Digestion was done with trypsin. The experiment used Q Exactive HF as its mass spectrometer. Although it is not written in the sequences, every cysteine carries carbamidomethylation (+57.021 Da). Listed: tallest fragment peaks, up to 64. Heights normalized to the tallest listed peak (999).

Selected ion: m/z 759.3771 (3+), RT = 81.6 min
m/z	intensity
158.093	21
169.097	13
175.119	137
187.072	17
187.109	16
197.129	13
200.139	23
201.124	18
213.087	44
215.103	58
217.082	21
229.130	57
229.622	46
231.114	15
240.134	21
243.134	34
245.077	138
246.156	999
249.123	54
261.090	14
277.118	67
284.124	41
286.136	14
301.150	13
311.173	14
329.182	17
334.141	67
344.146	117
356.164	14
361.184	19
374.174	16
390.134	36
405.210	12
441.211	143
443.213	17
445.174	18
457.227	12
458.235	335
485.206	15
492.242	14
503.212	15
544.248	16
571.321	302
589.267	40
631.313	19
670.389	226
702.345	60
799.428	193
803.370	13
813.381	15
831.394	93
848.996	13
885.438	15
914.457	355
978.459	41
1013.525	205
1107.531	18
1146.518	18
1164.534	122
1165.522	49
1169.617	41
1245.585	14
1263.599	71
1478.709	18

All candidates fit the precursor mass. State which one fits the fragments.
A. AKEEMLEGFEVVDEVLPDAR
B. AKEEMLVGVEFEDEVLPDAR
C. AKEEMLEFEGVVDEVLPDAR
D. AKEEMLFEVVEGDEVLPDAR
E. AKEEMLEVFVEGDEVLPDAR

C
b and y ions matched to peaks: 17 for A, 13 for B, 19 for C, 14 for D and 14 for E.

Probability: 0.99
Fragment ions: y2 = 246.156, y8 = 914.457, y4 = 458.235, y5 = 571.321, y6 = 670.389, y9 = 1013.525, y7 = 799.428, y4-NH3 = 441.211, internal-DE = 245.077, y1 = 175.119, b10 = 1164.534, internal-VDE = 344.146, b7 = 831.394, b11 = 1263.599, internal-EF = 277.118, internal-FEG = 334.141, b6 = 702.345, internal-VD = 215.103, y2-NH3 = 229.130, internal-EF-CO = 249.123, y4 2+ = 229.622, internal-PD = 213.087, internal-PDA = 284.124, y11 = 1169.617, b8 = 978.459, b5 = 589.267, internal-EEM = 390.134, internal-LE = 243.134, b2 = 200.139, y1-NH3 = 158.093, internal-DE-CO = 217.082, y3 = 361.184, b10-H2O = 1146.518, internal-VVDE = 443.213, b3 = 329.182, internal-EG = 187.072, internal-VD-CO = 187.109, internal-EML = 374.174, b7-H2O = 813.381, b11-H2O = 1245.585, b3-H2O = 311.173, internal-EML-H2O = 356.164, internal-EM = 261.090, internal-DEVL = 457.227